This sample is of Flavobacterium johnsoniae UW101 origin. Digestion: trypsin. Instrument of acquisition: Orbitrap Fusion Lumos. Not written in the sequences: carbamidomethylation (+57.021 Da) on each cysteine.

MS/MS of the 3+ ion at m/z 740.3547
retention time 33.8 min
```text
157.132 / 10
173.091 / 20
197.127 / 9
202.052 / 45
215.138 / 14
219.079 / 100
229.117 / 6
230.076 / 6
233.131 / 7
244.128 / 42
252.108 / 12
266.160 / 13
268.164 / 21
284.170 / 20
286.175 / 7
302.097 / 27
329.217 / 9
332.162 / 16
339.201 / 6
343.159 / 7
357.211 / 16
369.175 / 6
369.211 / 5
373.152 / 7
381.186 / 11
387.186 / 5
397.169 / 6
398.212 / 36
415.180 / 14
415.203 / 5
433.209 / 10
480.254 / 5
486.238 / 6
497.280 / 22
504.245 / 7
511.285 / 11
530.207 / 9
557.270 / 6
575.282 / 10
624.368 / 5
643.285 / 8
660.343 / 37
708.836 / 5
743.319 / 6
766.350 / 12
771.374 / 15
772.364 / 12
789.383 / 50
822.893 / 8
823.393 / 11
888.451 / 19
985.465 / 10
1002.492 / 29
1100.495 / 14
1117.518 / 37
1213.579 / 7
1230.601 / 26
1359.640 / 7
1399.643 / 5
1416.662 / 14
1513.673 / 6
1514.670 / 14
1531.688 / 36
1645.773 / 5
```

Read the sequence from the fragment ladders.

Converting the precursor at m/z 740.3547 (3+) to neutral mass gives 2218.042 Da.

y ions in order from the C-terminus, measured from water plus a proton (19.018):
y2 284.170: +265.152 = tentatively H + K, order unknown
y3 398.212: +114.042 = N
y4 497.280: +99.068 = V
y5 660.343: +163.063 = Y
y6 789.383: +129.040 = E
y7 888.451: +99.068 = V
y8 1002.492: +114.041 = N
y9 1117.518: +115.026 = D
y10 1230.601: +113.083 = L/I
y11 1359.640: +129.039 = E
y12 1416.662: +57.022 = G
y13 1531.688: +115.026 = possibly D
The whole peptide (MH+) lies 687.36 above the last y ion, matching residues left unassigned

b ladder, starting at 1.007 for a proton, read from the N-terminus:
b2 219.079: +218.072 = tentatively A + M(+15.99), or M + S, order unknown
b3 332.162: +113.083 = L/I
b4 433.209: +101.047 = T
b5 504.245: +71.036 = A
b6 575.282: +71.037 = A

Joining the ladders at b 575.282 and y 1531.688: 113.09 = L/I

That gives (218.072 Da)LTAAL(115.026 Da)GELDNVEYVN(265.152 Da); these steps do not settle the rest. Leu and Ile weigh the same, so both are written L.

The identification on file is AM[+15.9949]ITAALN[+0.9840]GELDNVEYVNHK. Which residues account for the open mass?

- AM[+15.9949]: calculated 218.073, observed 218.072
- N[+0.9840]: calculated 115.027, observed 115.026
- HK: calculated 265.154, observed 265.152
The whole peptide comes to 2218.058 Da, against 2218.042 measured.

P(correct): 99%
Fragment assignments: TA internal (173.091); IT-H2O internal (197.127); IT internal (215.138); b2 (219.079); LN[+0.9840] internal (229.117); DN internal (230.076); TAA internal (244.128); NH internal (252.108); y2-H2O (266.160); b3-CH4SO (268.164); y2 (284.170); ITA internal (286.175); N[+0.9840]GE internal (302.097); b3 (332.162); LDN internal (343.159); ITAA internal (357.211); b4-CH4SO (369.211); y3-NH3 (381.186); y3 (398.212); LN[+0.9840]GE internal (415.180); b4-H2O (415.203); b4 (433.209); y4-NH3 (480.254); b5-H2O (486.238); y4 (497.280); b5 (504.245); b6-CH4SO (511.285); b6-H2O (557.270); b6 (575.282); b7-CH4SO (624.368); y5 (660.343); y12++ (708.836); y13++ (766.350); y6-H2O (771.374); y6-NH3 (772.364); y6 (789.383); y14++ (822.893); y14++ 13C (823.393); y7 (888.451); y8-NH3 (985.465); y8 (1002.492); y9-NH3 (1100.495); y9 (1117.518); y10-NH3 (1213.579); y10 (1230.601); y11 (1359.640); y12-NH3 (1399.643); y12 (1416.662); y13-H2O (1513.673); y13-NH3 (1514.670); y13 (1531.688)